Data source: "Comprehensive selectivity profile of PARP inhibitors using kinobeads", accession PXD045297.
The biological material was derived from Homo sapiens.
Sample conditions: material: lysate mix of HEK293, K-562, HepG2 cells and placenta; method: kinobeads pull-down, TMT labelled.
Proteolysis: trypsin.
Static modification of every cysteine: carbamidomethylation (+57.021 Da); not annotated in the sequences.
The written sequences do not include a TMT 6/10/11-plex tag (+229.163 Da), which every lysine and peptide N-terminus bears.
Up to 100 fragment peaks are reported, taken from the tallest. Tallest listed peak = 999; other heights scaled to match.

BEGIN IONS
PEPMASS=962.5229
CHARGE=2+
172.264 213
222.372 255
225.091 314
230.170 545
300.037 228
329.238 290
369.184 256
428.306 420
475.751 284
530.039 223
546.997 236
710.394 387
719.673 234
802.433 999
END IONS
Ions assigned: 710.39 is y6, 329.24 is b1 +V, 428.31 is b2 +V, 802.43 is b5 +CVD, 369.18 is y3-17, 230.17 is cleaved tag
Likeliest peptide: VVCVDQQRPNIPNR 0.90
Formula: C78[13C]4H139N26[15N]O24S; Intensity explained: 59%; Protein match: Activin receptor type-1 (ACVR1, Q04771); Location: 447-460; Organism: Homo sapiens; Observed mass: 1923.031 Da